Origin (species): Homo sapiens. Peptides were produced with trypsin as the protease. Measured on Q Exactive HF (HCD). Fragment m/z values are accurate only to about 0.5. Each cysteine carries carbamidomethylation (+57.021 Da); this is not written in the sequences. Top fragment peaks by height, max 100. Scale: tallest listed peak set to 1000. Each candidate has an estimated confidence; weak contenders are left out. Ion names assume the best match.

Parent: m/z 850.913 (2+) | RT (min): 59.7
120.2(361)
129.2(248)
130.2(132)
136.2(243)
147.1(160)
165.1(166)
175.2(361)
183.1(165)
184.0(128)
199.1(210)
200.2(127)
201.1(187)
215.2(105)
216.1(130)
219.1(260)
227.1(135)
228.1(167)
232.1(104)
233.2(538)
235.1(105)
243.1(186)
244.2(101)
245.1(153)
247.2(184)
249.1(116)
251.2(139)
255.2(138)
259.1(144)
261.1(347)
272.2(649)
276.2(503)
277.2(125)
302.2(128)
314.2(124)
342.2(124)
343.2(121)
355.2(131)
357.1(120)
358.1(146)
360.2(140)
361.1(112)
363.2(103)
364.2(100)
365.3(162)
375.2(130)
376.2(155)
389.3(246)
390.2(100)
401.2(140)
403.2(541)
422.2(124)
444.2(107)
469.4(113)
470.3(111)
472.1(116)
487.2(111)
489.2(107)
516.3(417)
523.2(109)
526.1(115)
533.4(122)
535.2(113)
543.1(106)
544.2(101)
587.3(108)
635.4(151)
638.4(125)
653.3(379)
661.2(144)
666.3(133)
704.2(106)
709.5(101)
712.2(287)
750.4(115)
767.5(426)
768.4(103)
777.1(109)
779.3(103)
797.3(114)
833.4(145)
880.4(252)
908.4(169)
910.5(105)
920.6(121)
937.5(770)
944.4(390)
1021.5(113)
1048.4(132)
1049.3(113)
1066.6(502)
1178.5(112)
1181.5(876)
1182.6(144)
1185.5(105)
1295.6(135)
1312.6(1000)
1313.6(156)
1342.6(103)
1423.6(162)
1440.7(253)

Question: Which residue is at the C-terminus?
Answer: Arginine, symbol R.

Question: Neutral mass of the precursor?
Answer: 1699.811 Da, from (m/z − 1.00728) × 2.

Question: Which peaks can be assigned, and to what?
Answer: 1312.6 = y11 | 1181.5 = y10 | 937.5 = y8 | 272.2 = y2 | 403.2 = y3 | 233.2 = a2 | 1066.6 = y9 | 767.5 = y6 | 516.3 = y4 | 653.3 = y5 | 120.2 = imm(F) | 175.2 = y1 | 261.1 = b2 | 1440.7 = y12 | 880.4 = y7 | 389.3 = b3 | 243.1 = b2-H2O | 1423.6 = y12-NH3 | 1313.6 = y11 isotope | 635.4 = y5-H2O or b5 | 1182.6 = y10 isotope | 255.2 = y2-NH3 | 1295.6 = y11-NH3 | 1048.4 = b9 | 469.4 = y8++ | 1185.5 = b10 | 768.4 = y6 isotope

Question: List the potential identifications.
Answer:
1. IFQMDEGLNHIMPR - 0.99

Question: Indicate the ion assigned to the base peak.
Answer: m/z 1312.6 is labelled y11, which refers to the last 11 residues (MDEGLNHIMPR), charge 1+.

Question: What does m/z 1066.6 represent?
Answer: The m/z 1066.6 peak is y9, meaning the last 9 residues (EGLNHIMPR), charge 1+.

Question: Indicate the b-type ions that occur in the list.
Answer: b2, b3, b9 and b10.

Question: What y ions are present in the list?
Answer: y1, y2, y3, y4, y5, y6, y7, y8, y9, y10, y11 and y12.